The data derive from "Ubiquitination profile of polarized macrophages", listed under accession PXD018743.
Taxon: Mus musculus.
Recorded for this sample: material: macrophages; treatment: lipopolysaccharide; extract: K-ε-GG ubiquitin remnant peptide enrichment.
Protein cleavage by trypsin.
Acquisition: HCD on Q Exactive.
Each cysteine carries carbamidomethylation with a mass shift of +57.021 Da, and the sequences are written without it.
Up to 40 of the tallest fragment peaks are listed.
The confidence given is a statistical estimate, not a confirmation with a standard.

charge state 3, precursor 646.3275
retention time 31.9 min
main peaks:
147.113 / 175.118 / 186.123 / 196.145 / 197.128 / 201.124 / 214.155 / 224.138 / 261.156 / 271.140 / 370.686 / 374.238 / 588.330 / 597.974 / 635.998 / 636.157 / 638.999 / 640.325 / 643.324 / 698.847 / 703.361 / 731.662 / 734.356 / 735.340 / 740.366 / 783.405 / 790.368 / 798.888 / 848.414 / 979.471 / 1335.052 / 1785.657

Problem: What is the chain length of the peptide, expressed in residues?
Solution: 16 residues in total.

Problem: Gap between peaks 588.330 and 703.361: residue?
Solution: The gap amounts to 115.031; the matching residue is aspartate (D) at residue mass 115.027.

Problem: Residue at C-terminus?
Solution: Lysine, K.

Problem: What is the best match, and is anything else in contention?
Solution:
1. QLVEAHEQGK[GG]DVDLNK | 0.99

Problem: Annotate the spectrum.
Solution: 147.113 [y1] | 214.155 [a2] | 224.138 [b2-H2O] | 261.156 [y2] | 374.238 [y3] | 588.330 [y5] | 640.325 [precursor-H2O^3] | 698.847 [y11^2] | 703.361 [y6] | 734.356 [y12^2] | 790.368 [b7-NH3] | 798.888 [y13^2] | 848.414 [y14^2]

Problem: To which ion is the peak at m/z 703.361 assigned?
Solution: At m/z 703.361 the ion is y6, which denotes the last 6 residues (DVDLNK), charge 1+.

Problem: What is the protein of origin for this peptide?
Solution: Elongator complex protein 3 (Elp3, Q9CZX0), residues 25 to 40.

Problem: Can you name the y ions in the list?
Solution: y1, y2, y3, y5, y6, y11, y12, y13 and y14.